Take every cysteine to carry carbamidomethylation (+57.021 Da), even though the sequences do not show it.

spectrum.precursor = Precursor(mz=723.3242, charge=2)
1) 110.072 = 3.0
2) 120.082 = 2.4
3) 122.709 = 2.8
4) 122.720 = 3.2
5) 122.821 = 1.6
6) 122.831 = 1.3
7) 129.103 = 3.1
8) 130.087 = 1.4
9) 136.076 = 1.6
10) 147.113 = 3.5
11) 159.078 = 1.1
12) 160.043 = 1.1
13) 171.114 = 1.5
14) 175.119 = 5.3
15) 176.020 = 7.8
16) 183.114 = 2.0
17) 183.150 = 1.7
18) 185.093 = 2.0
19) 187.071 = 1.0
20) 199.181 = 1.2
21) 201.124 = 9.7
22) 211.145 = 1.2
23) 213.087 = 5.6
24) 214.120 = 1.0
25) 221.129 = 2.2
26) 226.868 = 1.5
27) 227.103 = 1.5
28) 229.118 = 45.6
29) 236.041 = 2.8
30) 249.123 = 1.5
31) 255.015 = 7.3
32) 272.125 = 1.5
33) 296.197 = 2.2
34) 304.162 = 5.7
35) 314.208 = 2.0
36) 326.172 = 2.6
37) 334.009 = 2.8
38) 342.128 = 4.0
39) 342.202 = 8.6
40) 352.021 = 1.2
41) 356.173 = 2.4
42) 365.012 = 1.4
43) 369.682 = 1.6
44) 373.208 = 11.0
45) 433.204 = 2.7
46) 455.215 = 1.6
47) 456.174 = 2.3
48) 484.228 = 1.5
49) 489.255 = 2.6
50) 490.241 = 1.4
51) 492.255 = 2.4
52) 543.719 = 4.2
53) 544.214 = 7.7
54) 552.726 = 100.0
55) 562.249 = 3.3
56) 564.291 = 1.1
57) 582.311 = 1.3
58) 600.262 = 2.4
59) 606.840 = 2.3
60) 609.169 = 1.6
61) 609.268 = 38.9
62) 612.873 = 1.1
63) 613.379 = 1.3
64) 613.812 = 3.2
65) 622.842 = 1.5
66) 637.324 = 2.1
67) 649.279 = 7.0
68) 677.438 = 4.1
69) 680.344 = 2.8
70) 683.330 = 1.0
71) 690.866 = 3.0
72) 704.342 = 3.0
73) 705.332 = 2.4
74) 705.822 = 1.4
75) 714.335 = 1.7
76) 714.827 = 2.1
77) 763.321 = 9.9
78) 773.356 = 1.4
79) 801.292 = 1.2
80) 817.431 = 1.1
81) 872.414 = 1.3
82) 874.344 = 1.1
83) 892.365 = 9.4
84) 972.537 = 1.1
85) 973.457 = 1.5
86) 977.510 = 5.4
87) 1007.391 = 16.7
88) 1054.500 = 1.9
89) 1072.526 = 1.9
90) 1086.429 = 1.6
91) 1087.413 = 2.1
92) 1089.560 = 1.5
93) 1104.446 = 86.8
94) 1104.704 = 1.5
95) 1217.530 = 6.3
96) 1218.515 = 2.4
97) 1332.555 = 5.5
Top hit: IDLPDENSEEER - 99%
Calculated mass: 1444.6318 Da
Intensity explained: 73%
Cleavages seen: 11 of 11
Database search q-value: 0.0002
Organism: Pristionchus pacificus
Order not fixed by the main ion series: none
Assignments: 175.12 (y1), 304.16 (y2), 433.20 (y3), 562.25 (y4), 649.28 (y5), 763.32 (y6), 892.37 (y7), 1007.39 (y8), 1104.45 (y9), 552.73 (y9 2+), 1217.53 (y10), 609.27 (y10 2+), 1332.56 (y11), 229.12 (b2), 342.20 (b3), 683.33 (b6), 1086.43 (y9-H2O), 1087.41 (y9-NH3), 543.72 (y9-H2O 2+), 544.21 (y9-NH3 2+), 600.26 (y10-H2O 2+), 201.12 (a2), 314.21 (a3), 183.15 (int. LP-CO), 185.09 (int. PD-CO), 211.15 (int. LP), 213.09 (int. PD), 326.17 (int. DLP), 342.13 (int. PDE), 455.22 (int. LPDE), 456.17 (int. PDEN)

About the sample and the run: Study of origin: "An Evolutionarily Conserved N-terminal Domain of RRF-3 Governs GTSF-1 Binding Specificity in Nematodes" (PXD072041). The study covers Caenorhabditis briggsae and Pristionchus pacificus. Recorded for this sample: material: whole animals (gravid adults); genotype: wild type; treatment: IgG control (rabbit IgG); time: adult; extract: immunoprecipitation. Proteolytic enzyme: trypsin. Precursors were fragmented using HCD; instrument: Q Exactive Plus.